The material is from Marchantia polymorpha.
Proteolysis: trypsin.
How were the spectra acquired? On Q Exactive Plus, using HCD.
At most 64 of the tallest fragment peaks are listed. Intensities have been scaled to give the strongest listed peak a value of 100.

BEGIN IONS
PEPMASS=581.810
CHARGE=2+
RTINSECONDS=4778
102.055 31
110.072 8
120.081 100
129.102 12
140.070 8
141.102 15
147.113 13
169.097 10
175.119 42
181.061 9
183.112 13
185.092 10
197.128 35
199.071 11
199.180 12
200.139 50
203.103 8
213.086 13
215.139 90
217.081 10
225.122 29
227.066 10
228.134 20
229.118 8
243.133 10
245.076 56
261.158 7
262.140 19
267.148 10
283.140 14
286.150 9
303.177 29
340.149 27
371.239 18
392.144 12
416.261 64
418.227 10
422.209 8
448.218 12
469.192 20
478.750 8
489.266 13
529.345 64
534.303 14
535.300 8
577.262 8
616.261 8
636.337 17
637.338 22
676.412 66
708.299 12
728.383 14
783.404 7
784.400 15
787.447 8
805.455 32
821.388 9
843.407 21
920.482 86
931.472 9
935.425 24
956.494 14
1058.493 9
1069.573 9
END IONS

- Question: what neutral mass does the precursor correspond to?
  1161.605 Da, i.e. (m/z − 1.00728) × 2.

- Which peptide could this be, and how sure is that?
  ELDEFLLQR
Confidence: very high

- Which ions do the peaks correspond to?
  102.055 a1, 120.081 imm(F), 175.119 y1, 215.139 a2, 217.081 internal DE-CO, 225.122 b2-H2O, 227.066 internal DE-H2O, 229.118 internal LD, 243.133 b2, 245.076 internal DE, 261.158 internal FL, 286.150 y2-NH3, 303.177 y2, 340.149 b3-H2O, 392.144 internal DEF, 416.261 y3, 469.192 b4-H2O, 529.345 y4, 616.261 b5-H2O, 676.412 y5, 787.447 y6-H2O, 805.455 y6, 920.482 y7
Looks chimeric with: ETFFFAGVDK (2+, m/z 580.79): 147.113 y1, 262.140 y2, 418.227 y4, 489.266 y5, 636.337 y6, 783.404 y7